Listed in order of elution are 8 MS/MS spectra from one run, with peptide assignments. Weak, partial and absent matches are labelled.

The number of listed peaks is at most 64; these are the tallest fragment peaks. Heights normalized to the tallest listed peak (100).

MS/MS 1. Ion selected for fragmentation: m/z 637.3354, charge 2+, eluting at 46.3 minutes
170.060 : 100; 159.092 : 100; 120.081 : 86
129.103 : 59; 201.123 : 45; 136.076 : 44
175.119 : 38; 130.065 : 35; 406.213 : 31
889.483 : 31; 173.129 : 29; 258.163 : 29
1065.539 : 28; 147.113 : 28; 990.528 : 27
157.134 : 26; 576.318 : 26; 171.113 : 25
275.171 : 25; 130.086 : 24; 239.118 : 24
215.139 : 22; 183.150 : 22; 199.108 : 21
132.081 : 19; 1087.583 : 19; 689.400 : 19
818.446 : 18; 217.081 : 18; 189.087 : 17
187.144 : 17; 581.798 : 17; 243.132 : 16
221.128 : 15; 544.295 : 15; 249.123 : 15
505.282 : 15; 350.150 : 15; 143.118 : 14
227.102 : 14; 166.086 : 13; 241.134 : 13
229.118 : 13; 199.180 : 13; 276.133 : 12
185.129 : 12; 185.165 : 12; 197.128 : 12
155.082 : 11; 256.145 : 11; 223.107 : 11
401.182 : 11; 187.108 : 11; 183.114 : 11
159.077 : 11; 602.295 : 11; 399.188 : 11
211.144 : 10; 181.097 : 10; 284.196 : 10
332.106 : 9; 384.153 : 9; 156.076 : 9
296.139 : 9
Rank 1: WPTAEIAVMGAK (0.99)
Backbone bonds with an ion: 10 of 11
Order not fixed by the main ion series: G10-A11
Annotation:
m/z 147.113: y1+ +K
m/z 275.171: y3+ +GA
m/z 406.213: y4+ +M
m/z 505.282: y5+ +V
m/z 576.318: y6+ +A
m/z 689.400: y7+ +I
m/z 818.446: y8+ +E
m/z 889.483: y9+ +A
m/z 990.528: y10+ +T
m/z 1087.583: y11+ +P
m/z 544.295: y11++
m/z 129.103: y1-H2O+
m/z 130.086: y1-NH3+
m/z 201.123: y2-NH3+
m/z 256.145: a2+
m/z 284.196: int. IAV
m/z 399.188: int. PTAE
m/z 159.092: immonium W

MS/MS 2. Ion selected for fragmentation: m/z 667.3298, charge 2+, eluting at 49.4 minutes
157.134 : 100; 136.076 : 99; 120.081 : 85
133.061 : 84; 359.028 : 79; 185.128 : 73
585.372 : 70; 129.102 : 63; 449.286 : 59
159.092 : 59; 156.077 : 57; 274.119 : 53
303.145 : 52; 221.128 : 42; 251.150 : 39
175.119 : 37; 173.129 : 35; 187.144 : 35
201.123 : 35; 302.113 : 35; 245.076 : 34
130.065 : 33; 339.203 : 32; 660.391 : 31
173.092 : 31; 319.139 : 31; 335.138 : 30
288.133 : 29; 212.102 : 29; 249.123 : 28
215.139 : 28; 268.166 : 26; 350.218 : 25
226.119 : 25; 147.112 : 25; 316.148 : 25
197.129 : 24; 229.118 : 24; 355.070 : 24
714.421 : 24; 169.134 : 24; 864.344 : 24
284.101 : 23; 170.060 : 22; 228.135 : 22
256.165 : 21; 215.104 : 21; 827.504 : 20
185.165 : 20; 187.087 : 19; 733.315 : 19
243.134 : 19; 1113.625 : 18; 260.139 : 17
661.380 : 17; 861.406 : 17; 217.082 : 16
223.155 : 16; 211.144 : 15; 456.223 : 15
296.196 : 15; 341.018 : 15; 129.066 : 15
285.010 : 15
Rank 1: AIATLMSDEVFH (0.75)
Annotation:
m/z 156.077: y1+ +H
m/z 303.145: y2+ +F
m/z 733.315: y6+
m/z 185.128: b2+ +AI
m/z 256.165: b3+ +A
m/z 339.203: b4-H2O+
m/z 157.134: a2+
m/z 120.081: immonium F

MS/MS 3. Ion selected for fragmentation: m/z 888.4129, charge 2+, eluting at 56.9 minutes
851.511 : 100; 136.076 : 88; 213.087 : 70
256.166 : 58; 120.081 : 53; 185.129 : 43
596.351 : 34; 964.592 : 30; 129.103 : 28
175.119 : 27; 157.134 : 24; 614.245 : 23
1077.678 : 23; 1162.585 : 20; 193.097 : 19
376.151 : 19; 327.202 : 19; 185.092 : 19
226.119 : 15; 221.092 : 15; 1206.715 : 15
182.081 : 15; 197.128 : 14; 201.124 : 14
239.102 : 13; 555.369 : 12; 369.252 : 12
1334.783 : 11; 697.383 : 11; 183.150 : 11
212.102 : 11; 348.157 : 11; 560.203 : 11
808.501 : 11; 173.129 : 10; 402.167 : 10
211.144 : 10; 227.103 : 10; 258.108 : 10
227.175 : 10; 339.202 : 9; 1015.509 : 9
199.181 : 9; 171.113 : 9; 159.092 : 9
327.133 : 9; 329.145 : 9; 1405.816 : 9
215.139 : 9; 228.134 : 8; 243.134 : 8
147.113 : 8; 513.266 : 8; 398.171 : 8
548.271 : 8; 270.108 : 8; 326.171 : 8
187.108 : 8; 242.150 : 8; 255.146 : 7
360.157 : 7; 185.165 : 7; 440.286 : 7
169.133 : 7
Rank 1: KLTPSEMDLFPDYGY (0.85)
Backbone bonds with an ion: 6 of 14
Order not fixed by the main ion series: K1-P4, S5-L9, P11-D12
Annotation:
m/z 182.081: y1+ +Y
m/z 239.102: y2+ +G
m/z 402.167: y3+ +Y
m/z 614.245: y5+ +PD
m/z 440.286: b4+
m/z 1015.509: b9+
m/z 1162.585: b10+ +F
m/z 221.092: y2-H2O+
m/z 360.157: int. MDL
m/z 376.151: int. PDY
m/z 560.203: int. PSEMD
m/z 120.081: immonium F
m/z 136.076: immonium Y

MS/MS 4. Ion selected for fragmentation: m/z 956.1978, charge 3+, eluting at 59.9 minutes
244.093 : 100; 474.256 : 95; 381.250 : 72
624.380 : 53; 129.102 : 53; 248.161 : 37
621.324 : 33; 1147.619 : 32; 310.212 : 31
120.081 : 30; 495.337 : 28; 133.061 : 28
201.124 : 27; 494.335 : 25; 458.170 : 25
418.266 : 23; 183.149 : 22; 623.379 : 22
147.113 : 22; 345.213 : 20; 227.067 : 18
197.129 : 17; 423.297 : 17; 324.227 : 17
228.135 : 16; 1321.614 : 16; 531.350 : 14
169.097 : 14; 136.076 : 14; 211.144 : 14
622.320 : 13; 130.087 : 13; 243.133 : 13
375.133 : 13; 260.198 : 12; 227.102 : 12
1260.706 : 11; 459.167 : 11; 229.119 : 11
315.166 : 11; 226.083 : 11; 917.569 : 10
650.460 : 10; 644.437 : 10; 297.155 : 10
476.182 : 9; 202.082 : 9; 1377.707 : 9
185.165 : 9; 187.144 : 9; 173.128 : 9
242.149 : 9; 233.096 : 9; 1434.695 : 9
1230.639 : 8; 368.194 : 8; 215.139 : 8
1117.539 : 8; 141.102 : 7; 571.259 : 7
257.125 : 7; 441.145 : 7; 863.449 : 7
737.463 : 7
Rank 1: KVPILVAQEGDSLQQLN[Deamidated]DSSVIISALK (0.85)
Backbone bonds with an ion: 9 of 26
Order not fixed by the main ion series: K1-V6, A7-Q15, N17-D18, S19-V21, S24-A25
Annotation:
m/z 147.113: y1+ +K
m/z 260.198: y2+ +L
m/z 418.266: y4+ +SA
m/z 531.350: y5+ +I
m/z 644.437: y6+ +I
m/z 917.569: y9+ +SSV
m/z 1147.619: y11+ +N[Deamidated]D
m/z 1260.706: y12+ +L
m/z 650.460: b6+
m/z 129.102: y1-H2O+
m/z 130.087: y1-NH3+
m/z 201.124: y4-NH3++
m/z 211.144: b2-NH3+

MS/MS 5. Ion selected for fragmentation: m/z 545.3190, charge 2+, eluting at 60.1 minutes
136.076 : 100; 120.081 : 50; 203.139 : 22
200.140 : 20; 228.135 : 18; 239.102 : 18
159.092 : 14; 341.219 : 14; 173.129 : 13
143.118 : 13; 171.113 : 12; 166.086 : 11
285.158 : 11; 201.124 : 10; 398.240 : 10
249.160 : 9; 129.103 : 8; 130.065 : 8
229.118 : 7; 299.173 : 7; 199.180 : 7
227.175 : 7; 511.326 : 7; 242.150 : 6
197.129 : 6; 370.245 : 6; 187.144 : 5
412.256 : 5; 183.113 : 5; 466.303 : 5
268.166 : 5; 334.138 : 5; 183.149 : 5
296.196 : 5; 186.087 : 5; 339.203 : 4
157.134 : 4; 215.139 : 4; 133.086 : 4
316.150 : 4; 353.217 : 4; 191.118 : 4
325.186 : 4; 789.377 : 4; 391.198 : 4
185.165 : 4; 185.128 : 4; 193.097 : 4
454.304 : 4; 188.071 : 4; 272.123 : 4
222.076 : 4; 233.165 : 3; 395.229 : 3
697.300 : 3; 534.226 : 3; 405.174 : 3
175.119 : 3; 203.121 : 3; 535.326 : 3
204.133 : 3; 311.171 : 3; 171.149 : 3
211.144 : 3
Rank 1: VANILINLYG (0.60)
Annotation:
m/z 239.102: y2+ +YG
m/z 171.113: b2+ +VA
m/z 285.158: b3+ +N
m/z 398.240: b4+ +I
m/z 511.326: b5+ +L
m/z 143.118: a2+
m/z 370.245: a4+
m/z 299.173: int. ANI
m/z 341.219: int. NIL
m/z 391.198: int. NLY
m/z 412.256: int. ANIL
m/z 454.304: int. NILI
m/z 136.076: immonium Y

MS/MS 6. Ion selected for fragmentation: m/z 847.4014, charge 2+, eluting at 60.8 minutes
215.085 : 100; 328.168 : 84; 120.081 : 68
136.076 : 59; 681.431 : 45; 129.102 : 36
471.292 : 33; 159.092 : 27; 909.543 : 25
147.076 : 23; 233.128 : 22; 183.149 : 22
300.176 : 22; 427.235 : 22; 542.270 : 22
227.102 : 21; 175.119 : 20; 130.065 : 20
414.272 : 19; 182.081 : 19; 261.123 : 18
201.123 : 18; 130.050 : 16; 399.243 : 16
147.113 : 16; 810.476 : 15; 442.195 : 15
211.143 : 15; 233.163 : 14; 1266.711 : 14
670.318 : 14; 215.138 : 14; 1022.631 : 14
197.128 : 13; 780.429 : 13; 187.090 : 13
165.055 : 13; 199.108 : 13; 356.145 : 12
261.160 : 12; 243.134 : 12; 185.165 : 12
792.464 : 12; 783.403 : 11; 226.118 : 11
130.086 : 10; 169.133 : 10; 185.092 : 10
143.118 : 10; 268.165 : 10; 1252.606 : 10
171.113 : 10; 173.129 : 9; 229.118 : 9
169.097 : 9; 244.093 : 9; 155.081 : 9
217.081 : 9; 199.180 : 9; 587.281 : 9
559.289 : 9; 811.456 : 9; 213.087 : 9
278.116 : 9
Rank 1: KYDFLIIEDDPYY (0.50)
Annotation:
m/z 182.081: y1+ +Y
m/z 442.195: y3+ +PY
m/z 780.429: b6+
m/z 1252.606: b10+
m/z 120.081: immonium F
m/z 136.076: immonium Y

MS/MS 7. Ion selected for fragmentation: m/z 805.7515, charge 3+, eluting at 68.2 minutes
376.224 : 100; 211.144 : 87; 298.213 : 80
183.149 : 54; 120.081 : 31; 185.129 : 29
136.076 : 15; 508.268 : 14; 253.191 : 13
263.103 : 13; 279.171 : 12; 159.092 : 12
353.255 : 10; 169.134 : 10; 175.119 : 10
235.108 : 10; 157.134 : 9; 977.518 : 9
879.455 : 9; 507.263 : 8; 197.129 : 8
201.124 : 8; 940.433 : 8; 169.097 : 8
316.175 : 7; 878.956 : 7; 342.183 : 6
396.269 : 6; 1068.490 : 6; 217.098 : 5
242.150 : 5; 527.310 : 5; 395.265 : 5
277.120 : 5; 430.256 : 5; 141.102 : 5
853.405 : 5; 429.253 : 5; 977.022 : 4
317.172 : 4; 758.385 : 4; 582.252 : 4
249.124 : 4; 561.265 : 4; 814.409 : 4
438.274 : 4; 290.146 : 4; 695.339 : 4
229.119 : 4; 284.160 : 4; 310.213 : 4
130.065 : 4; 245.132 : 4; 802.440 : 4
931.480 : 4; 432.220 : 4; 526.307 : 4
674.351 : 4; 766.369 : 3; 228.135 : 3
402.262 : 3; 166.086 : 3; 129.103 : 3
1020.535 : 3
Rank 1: FDISPVLQVQDELEKLEQER (0.90)
Backbone bonds with an ion: 11 of 19
Order not fixed by the main ion series: F1-D2, P5-V6, L7-Q8, V9-L13, Q18-E19
Annotation:
m/z 175.119: y1+ +R
m/z 432.220: y3+ +QE
m/z 561.265: y4+ +E
m/z 674.351: y5+ +L
m/z 802.440: y6+ +K
m/z 931.480: y7+ +E
m/z 758.385: y12++
m/z 878.956: y14++ +LQ
m/z 977.022: y16++ +PV
m/z 1020.535: y17++ +S
m/z 263.103: b2+ +FD
m/z 235.108: a2+
m/z 120.081: immonium F
m/z 879.455: y14++ isotope
m/z 977.518: y16++ isotope

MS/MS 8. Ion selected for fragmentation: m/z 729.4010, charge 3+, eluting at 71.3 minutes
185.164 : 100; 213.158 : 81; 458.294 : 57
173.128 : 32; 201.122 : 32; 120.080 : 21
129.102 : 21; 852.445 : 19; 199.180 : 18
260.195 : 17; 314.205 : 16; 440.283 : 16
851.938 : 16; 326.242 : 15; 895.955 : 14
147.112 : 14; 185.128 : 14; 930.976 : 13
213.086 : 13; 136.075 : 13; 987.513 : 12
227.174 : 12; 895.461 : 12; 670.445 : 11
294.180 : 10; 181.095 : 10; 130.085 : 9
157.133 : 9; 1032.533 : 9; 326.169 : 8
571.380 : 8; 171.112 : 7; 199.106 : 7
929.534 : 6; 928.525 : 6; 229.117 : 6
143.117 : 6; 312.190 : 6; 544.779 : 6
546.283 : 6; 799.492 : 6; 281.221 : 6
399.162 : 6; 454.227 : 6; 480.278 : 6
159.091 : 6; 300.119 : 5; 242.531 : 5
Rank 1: VLLASPDLQEAVEEVLPTLK and a sodium ion in place of a proton (+21.982 Da), position not fixed by the fragments (0.90)
Annotation:
m/z 147.112: y1+ +K
m/z 260.195: y2+ +L
m/z 458.294: y4+ +PT
m/z 571.380: y5+ +L
m/z 670.445: y6+ +V
m/z 799.492: y7+ +E
m/z 928.525: y8+ +E
m/z 851.938: y15++
m/z 895.461: y16++ +S
m/z 930.976: y17++ +A
m/z 987.513: y18++ +L
m/z 213.158: b2+ +VL
m/z 326.242: b3+ +L
m/z 129.102: y1-H2O+
m/z 130.085: y1-NH3+
m/z 440.283: y4-H2O+
m/z 185.164: a2+
m/z 143.117: int. AV-CO
m/z 157.133: int. LA-CO
m/z 171.112: int. AV
m/z 181.095: int. PT-H2O
m/z 185.128: int. LA
m/z 199.106: int. PT
m/z 199.180: int. LL-CO
m/z 201.122: int. VE-CO
m/z 227.174: int. LL
m/z 229.117: int. VE
m/z 294.180: int. LPT-H2O
m/z 312.190: int. LPT
m/z 852.445: y15++ isotope
m/z 895.955: y16++ isotope
m/z 929.534: y8+ isotope

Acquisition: Origin (species): Mus musculus. The study examines how loss of complex I subunit NDUFS4, in a mouse model of Leigh syndrome, affects complex I structure, assembly and function. This dataset gives label-free relative quantification of proteins in kidney mitochondrial membranes from wild-type and ndufs4 knockout littermates, with repeated injections of one sample per genotype. Kidney mitochondrial membranes (20 µg) digested with trypsin in 0.5% deoxycholate for 48 h; deoxycholate removed by ethyl acetate extraction; nano C18 reverse-phase LC, 84 min gradient; Q Exactive Plus, HCD top-10 DDA, label-free. Conditions of this sample: material: kidney mitochondrial membranes; genotype: Ndufs4 knockout (-/-); health: Leigh syndrome model; time: age 4-5 weeks. Proteolytic enzyme: trypsin. Fragmentation type: HCD.